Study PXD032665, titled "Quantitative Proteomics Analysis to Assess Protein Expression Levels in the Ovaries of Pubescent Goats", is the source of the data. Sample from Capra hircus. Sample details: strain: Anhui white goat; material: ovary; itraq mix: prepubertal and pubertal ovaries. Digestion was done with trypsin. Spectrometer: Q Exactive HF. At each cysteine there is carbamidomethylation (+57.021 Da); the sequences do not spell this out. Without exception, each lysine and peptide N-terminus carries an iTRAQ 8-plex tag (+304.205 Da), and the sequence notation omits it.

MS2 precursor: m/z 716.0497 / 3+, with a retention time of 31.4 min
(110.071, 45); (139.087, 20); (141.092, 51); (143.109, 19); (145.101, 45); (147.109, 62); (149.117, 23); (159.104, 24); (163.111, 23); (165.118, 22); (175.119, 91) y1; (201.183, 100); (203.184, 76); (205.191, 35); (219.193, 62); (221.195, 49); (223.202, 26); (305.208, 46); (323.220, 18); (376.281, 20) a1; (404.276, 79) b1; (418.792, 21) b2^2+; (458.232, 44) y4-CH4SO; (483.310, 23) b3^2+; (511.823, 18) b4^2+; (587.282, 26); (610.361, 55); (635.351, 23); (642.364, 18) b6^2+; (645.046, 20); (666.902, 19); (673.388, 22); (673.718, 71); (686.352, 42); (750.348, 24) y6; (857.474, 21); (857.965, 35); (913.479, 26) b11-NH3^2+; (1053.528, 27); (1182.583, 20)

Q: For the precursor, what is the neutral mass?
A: Subtract 1.00728 from the m/z and multiply the result by 3: 2145.127 Da.

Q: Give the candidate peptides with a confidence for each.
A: VKEGM[Oxidation]NIVEAM[Oxidation]ER, probability 99%

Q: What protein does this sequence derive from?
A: Peptidyl-prolyl cis-trans isomerase (PPIA, A0A452FNS1), residues 132 to 144; it is shared, with other genes numbering 2.

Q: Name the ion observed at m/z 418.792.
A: The m/z 418.792 peak is b2^2+, meaning the first 2 residues (VK), charge 2+.

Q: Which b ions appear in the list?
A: b1, b2, b3, b4 and b6.